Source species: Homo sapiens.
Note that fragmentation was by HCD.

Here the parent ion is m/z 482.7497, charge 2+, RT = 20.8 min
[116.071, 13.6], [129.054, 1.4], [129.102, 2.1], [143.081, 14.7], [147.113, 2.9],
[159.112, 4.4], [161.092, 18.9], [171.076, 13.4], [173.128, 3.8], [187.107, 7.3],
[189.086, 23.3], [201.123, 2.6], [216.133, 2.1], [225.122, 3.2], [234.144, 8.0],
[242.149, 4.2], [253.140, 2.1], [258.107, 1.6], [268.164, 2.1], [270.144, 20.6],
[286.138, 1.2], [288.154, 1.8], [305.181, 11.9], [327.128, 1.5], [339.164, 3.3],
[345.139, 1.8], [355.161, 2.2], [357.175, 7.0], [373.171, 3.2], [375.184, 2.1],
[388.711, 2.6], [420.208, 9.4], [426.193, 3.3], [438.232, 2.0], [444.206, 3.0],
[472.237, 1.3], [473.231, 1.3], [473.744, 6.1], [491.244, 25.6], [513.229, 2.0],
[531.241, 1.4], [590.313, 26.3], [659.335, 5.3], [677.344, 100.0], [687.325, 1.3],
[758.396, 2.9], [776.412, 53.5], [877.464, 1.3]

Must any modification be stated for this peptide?
No.

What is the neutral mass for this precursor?
The calculation (m/z − 1.00728) × 2 returns 963.485 Da.

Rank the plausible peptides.
STVSVADASK 99%

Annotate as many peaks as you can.
147.113  y1 +K
234.144  y2 +S
305.181  y3 +A
420.208  y4 +D
491.244  y5 +A
590.313  y6 +V
677.344  y7 +S
776.412  y8 +V
388.711  y8²⁺
877.464  y9 +T
189.086  b2 +ST
288.154  b3 +V
375.184  b4 +S
129.102  y1-H2O
216.133  y2-H2O
473.231  y5-H2O
659.335  y7-H2O
758.396  y8-H2O
171.076  b2-H2O
270.144  b3-H2O
357.175  b4-H2O
161.092  a2
473.744  parent-H2O²⁺
159.112  internal VS-CO
173.128  internal TV-CO
187.107  internal VS
201.123  internal TV
258.107  internal ADA
286.138  internal VAD
345.139  internal ADAS
373.171  internal SVAD

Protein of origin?
Actin-related protein 2/3 complex subunit 1A (ARPC1A, Q92747), residues 226 to 235.